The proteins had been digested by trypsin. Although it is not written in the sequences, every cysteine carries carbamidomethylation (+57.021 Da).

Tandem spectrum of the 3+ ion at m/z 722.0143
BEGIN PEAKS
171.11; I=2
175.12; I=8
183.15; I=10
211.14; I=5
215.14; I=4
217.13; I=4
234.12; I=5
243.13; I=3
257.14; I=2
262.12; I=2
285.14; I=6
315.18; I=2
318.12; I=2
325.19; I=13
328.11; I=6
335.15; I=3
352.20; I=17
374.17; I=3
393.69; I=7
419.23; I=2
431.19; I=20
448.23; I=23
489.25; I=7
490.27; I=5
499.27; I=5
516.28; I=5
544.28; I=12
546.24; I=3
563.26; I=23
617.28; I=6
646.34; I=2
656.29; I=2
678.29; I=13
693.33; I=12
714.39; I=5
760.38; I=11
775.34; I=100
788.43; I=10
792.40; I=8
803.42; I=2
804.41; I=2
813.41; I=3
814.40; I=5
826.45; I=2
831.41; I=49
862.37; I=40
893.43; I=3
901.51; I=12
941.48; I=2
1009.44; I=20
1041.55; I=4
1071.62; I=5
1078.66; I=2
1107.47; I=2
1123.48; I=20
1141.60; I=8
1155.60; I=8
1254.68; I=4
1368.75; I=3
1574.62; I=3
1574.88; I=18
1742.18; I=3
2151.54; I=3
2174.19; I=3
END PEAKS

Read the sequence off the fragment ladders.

A neutral mass of 2163.021 Da follows from the precursor at m/z 722.0143 with charge 3+.

Starting from water plus a proton (19.018), the y series reads from the C-terminus:
y1 175.12: +156.10 = R
y2 335.15: +160.03 = C(+57.02)
y3 448.23: +113.08 = L/I
y4 563.26: +115.03 = D
y5 678.29: +115.03 = D
y6 775.34: +97.05 = P
y7 862.37: +87.03 = S
y8 1009.44: +147.07 = F
y9 1123.48: +114.04 = N
Last y ion to whole peptide (MH+): 1040.55 = an unresolved gap

We read the b series from the N-terminus, starting from a proton (1.007):
b2 215.14: +214.13 = possibly L/I + T (order not shown)
b3 352.20: +137.06 = H
b4 499.27: +147.07 = F
b5 646.34: +147.07 = F
b6 760.38: +114.04 = N
b7 831.41: +71.03 = A
b9 1041.55: +210.14 = possibly L/I + P (order not shown)
b10 1155.60: +114.05 = N

What the steps support is [214.13]HFFNA[210.14]NFSPDDLCR; they leave the rest open. Any L could be I.

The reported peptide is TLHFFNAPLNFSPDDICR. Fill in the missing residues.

214.13 Da is TL, whose residues add up to 214.132.
210.14 Da is PL, whose residues add up to 210.137.
Whole peptide: calculated 2163.021 Da, measured 2163.021.

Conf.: almost certain, 99%
Labelled peaks:
mz,ion
775.34,y6
831.41,b7
862.37,y7
563.26,y4
448.23,y3
1009.44,y8
1123.48,y9
352.20,b3
678.29,y5
325.19,PLN internal
760.38,b6
183.15,PL-CO internal
175.12,y1
1155.60,b10
285.14,HF internal
328.11,PDD internal
499.27,b4
211.14,PL internal
234.12,FN-CO internal
215.14,b2
1041.55,b9
813.41,b7-H2O
335.15,y2
546.24,HFFN internal
262.12,FN internal
318.12,y2-NH3
646.34,b5
803.42,a7
257.14,HF-CO internal